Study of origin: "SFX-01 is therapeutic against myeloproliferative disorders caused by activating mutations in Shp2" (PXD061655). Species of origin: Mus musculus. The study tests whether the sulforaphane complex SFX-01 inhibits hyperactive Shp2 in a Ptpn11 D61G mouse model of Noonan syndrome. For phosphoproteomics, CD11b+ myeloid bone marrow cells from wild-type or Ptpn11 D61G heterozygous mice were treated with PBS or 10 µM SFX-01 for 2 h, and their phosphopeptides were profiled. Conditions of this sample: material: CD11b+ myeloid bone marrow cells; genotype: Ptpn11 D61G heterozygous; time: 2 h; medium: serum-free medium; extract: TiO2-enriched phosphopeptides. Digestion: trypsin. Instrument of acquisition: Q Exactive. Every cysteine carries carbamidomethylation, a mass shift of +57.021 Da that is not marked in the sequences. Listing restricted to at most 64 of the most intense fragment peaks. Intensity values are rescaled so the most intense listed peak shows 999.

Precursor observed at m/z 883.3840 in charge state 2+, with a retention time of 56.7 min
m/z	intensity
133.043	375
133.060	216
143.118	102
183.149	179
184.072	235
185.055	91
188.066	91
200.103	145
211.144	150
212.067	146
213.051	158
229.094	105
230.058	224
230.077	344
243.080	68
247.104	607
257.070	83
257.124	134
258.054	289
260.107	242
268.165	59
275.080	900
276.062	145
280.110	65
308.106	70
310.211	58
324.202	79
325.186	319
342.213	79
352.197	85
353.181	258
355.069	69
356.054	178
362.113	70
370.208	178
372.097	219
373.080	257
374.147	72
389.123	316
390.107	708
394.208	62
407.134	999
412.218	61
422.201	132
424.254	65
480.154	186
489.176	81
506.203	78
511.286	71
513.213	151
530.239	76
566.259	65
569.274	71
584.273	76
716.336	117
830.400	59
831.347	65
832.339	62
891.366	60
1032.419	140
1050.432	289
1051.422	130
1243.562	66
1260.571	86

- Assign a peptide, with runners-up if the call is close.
  QAGICFGDSGGPLVCNN
Confidence: 0.99

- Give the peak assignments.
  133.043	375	Imm-C(cam)
133.060	216	y1
143.118	102	?
183.149	179	internal PL-CO
184.072	235	?
185.055	91	?
188.066	91	?
200.103	145	b2
211.144	150	internal PL
212.067	146	?
213.051	158	?
229.094	105	y2-H2O
230.058	224	?
230.077	344	y2-NH3
243.080	68	?
247.104	607	y2
257.070	83	?
257.124	134	b3
258.054	289	?
260.107	242	internal VC
268.165	59	internal GPL
275.080	900	internal CN
276.062	145	?
280.110	65	internal CF-CO
308.106	70	internal CF
310.211	58	internal PLV
324.202	79	?
325.186	319	internal GGPL
342.213	79	a4
352.197	85	b4-H2O
353.181	258	b4-NH3
355.069	69	?
356.054	178	?
362.113	70	?
370.208	178	b4
372.097	219	?
373.080	257	?
374.147	72	internal VCN
389.123	316	y3-H2O
390.107	708	y3-NH3
394.208	62	?
407.134	999	y3
412.218	61	?
422.201	132	?
424.254	65	?
480.154	186	internal CFGD
489.176	81	y4-NH3
506.203	78	y4
511.286	71	?
513.213	151	b5-NH3
530.239	76	b5
566.259	65	?
569.274	71	?
584.273	76	?
716.336	117	y6
830.400	59	?
831.347	65	b8-H2O
832.339	62	?
891.366	60	?
1032.419	140	b11-H2O
1050.432	289	b11
1051.422	130	?
1243.562	66	?
1260.571	86	b13

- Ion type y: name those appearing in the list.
  y1, y2, y3, y4 and y6.